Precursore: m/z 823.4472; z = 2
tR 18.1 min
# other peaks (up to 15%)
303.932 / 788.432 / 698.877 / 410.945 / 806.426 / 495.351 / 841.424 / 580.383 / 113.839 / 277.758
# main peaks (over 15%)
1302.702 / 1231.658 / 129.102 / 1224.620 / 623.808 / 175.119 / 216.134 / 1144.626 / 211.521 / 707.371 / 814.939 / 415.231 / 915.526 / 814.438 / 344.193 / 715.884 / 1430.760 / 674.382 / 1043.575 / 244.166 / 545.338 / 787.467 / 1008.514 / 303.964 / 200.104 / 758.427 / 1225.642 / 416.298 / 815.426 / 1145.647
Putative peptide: SKQASTQQIEELKR
Certainty: firm
PTMs: none; Theoretical neutral mass: 1644.8795 Da; Intensity explained: 60%; Backbone bonds with an ion: 11 of 13; Protein: Myosin-8 (Myh8, P13542); Residues: 1307-1320; Organism: Mus musculus; Precursor neutral mass: 1644.880 Da
Assigned peaks:
175.119  y1
200.104  internal QA
216.134  b2
344.193  b3
415.231  b4
416.298  y3
545.338  y4
674.382  y5
707.371  y12-NH3^2+
715.884  y12^2+
787.467  y6
814.438  p-H2O^2+
814.939  p-NH3^2+
841.424  b8-H2O
915.526  y7
1043.575  y8
1144.626  y9
1231.658  y10
1302.702  y11
1430.760  y12

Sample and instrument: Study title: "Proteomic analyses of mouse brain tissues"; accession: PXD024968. Sample organism: Mus musculus. Peptides were produced with trypsin as the protease. The spectra come from Q Exactive HF, and fragmentation was by HCD.